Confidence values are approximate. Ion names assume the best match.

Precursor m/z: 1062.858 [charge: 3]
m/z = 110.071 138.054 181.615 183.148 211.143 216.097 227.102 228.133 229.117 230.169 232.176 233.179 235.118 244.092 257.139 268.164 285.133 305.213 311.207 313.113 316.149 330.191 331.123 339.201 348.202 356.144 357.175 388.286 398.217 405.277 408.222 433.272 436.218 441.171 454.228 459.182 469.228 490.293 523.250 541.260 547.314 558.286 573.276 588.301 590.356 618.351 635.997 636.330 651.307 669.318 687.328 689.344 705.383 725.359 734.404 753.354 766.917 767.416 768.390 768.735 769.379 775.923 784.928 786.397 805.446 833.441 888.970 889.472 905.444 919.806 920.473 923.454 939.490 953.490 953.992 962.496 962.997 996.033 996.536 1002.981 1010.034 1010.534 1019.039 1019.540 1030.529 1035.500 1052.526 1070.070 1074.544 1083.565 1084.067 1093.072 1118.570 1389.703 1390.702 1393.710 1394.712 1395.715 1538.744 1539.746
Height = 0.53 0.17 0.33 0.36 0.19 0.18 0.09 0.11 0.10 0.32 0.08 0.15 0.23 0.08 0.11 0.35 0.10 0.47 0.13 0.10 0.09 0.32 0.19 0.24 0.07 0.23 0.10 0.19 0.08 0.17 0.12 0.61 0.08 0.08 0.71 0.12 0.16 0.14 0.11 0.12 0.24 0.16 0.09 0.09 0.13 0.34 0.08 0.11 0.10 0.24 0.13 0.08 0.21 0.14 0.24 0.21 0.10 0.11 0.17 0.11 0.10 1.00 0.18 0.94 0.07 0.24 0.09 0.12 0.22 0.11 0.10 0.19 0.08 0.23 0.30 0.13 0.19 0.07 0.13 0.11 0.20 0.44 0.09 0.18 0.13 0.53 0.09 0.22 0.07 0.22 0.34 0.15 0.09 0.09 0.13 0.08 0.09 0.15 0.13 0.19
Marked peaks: {"775.92": "b(10)-H3PO4 2+", "786.40": "y(8)", "454.23": "int PLGAD", "433.27": "b(1)", "110.07": "Imm-H", "1035.50": "b(8)", "305.21": "tag ion", "1010.53": "b(14)-H3PO4 2+ isotope", "268.16": "int PLG", "618.35": "b(4)", "1084.07": "b(15)-H3PO4 2+ isotope", "953.99": "b(13)-H3PO4 2+ isotope", "339.20": "int PLGA", "547.31": "b(3)", "734.40": "b(9) 2+", "833.44": "b(6)", "356.14": "int PEE", "953.49": "b(13)-H3PO4 2+", "1083.57": "b(15)-H3PO4 2+", "905.44": "y(9)-H2O", "753.35": "int PEELFH", "705.38": "b(5)", "1010.03": "b(14)-H3PO4 2+", "331.12": "int QSD", "1539.75": "y(14) isotope", "923.45": "y(9)", "216.10": "int GAS", "405.28": "a(1)", "768.39": "y(8)-H2O", "469.23": "int PEEL", "490.29": "b(2)", "1538.74": "y(14)", "590.36": "a(4)", "541.26": "int PLGADS", "889.47": "b(12)-H3PO4 2+ isotope", "228.13": "y(2)-H2O", "357.18": "int LGAD", "229.12": "y(2)-NH3", "313.11": "int QSD-H2O", "920.47": "b(7)", "888.97": "b(12)-H3PO4 2+", "316.15": "y(3)-NH3", "398.22": "int LFH", "689.34": "y(7)", "244.09": "int GAD", "805.45": "a(6)", "348.20": "int HPL"}
Best candidate: (tmtpro)-QGGASQSDK(tmtpro)T(ph)PEELFHPLGADSQV
Confidence: 0.99
Mods: a TMTpro tag on the N-terminus, a TMTpro tag on K9 and phosphorylation on T10
Intensity explained: 62%
Protein's organism: Homo sapiens
Observed mass: 3185.552 Da
Residues whose order the peaks leave open: P11-F15, L18-V24

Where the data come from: Source organism: Homo sapiens. The sample: strain: RPE1; material: cells; tmt mix: wild type and Cdh1 mutant, barasertib and untreated. Digestion: trypsin. Acquired on Orbitrap Eclipse with HCD.